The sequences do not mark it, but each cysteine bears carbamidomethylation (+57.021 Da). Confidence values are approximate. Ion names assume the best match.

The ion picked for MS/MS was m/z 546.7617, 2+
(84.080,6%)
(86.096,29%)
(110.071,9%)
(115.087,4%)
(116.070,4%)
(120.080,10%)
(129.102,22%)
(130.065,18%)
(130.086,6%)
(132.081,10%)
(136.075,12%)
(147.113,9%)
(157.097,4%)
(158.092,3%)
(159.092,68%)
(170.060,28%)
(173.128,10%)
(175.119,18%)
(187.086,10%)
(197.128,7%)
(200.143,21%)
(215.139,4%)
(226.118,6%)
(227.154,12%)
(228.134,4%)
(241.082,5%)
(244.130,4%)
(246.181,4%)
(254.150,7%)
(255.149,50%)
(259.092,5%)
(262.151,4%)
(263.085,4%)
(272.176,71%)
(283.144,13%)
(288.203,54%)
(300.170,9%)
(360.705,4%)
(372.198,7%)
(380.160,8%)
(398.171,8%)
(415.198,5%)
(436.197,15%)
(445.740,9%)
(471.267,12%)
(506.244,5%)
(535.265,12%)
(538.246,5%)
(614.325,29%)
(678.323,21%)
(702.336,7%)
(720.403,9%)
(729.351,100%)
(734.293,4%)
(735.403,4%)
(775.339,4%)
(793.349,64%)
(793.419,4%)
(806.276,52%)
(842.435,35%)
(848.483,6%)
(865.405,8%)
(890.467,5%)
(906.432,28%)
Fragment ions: immonium L/I = 86.096, y1-NH3 = 158.092, immonium W = 159.092, y1 = 175.119, a2 = 272.176, b2 = 300.170, y3-CH4SO = 372.198, b3 = 415.198, y3 = 436.197, y4-CH4SO = 471.267, y4 = 535.265, p-NH3(2+) = 538.246, y5-CH4SO = 614.325, y5 = 678.323, y6-CH4SO = 729.351, y6-H2O = 775.339, y6 = 793.349, y7-CH4SO = 842.435, y7 = 906.432
Best candidate: WLDE(me)VNM(ox)R 0.90
Calculated monoisotopic mass: 1091.5070 Da | Matched intensity: 52% | Precursor neutral mass: 1091.509 Da

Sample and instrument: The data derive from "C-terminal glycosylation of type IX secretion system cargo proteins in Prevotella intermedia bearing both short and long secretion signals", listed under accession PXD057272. The sample analysed here came from Prevotella intermedia ATCC 25611 = DSM 20706. Sample conditions: strain: ATCC 25611; medium: brain-heart infusion and tryptic soy broth with hemin, vitamin K and cysteine; time: 24 h growth. Enzyme: trypsin. Spectrometer: Orbitrap Fusion Lumos.